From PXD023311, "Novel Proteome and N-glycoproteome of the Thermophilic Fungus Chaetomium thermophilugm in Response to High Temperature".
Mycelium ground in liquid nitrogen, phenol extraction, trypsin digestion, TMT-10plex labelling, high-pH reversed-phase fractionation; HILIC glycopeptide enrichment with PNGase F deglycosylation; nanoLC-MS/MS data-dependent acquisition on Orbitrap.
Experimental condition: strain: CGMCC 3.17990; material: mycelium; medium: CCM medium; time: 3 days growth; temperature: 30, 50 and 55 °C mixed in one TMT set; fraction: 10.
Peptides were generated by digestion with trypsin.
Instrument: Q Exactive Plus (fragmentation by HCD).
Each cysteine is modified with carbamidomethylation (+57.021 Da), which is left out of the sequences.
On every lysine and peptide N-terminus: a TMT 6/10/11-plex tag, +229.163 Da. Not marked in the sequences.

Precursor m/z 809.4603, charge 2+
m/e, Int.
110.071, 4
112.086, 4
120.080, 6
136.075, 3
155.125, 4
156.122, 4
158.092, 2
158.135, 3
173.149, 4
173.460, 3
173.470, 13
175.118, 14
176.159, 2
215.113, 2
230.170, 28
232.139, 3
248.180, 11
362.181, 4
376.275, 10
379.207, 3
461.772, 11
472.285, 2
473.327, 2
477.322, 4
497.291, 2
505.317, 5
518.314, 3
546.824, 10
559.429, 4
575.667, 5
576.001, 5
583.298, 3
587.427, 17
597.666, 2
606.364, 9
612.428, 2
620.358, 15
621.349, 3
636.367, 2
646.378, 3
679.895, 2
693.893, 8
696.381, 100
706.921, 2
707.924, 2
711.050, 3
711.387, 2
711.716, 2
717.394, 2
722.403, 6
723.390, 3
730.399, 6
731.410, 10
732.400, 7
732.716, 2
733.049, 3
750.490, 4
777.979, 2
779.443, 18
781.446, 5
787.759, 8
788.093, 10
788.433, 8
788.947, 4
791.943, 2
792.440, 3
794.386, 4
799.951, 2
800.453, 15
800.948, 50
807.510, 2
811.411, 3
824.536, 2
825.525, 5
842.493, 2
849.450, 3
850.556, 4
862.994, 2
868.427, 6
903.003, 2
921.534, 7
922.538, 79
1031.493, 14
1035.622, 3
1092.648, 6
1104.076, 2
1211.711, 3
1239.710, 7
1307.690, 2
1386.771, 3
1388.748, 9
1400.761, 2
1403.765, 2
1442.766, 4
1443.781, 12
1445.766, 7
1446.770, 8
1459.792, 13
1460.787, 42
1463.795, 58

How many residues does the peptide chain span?
10 amino acid residues.

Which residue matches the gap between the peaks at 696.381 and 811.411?
The interval measures 115.030 and matches aspartate (D), residue mass 115.027.

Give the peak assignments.
mz,ion
175.12,y1 +R
232.14,y2 +G
379.21,y3 +F
583.30,y5 +GF
696.38,y6 +L
811.41,y7 +D
868.43,y8 +G
1031.49,y9 +Y
587.43,b1 +K
750.49,b2 +Y
807.51,b3 +G
922.54,b4 +D
1035.62,b5 +L
518.31,b5 2+
1092.65,b6 +G
546.82,b6 2+
1239.71,b7 +F
620.36,b7 2+
1386.77,b8 +F
693.89,b8 2+
722.40,b9 2+ +G
158.09,y1-NH3
215.11,y2-NH3
362.18,y3-NH3
794.39,y7-NH3
559.43,a1
1211.71,a7
800.45,precursor-H2O 2+
800.95,precursor-NH3 2+
112.09,imm R-NH3
120.08,imm F
136.08,imm Y
230.17,intact tag

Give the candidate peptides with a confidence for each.
KYGDLGFFGR (almost certain, 99%)

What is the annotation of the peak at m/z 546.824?
The peak at m/z 546.824 is b6 2+: the first 6 residues (KYGDLG), charge 2+.

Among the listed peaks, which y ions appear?
y1, y2, y3, y5, y6, y7, y8 and y9.

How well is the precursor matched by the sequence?
Expected m/z 809.4613; deviation -1.2 ppm.

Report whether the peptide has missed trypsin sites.
1, on the C-terminal side of K1.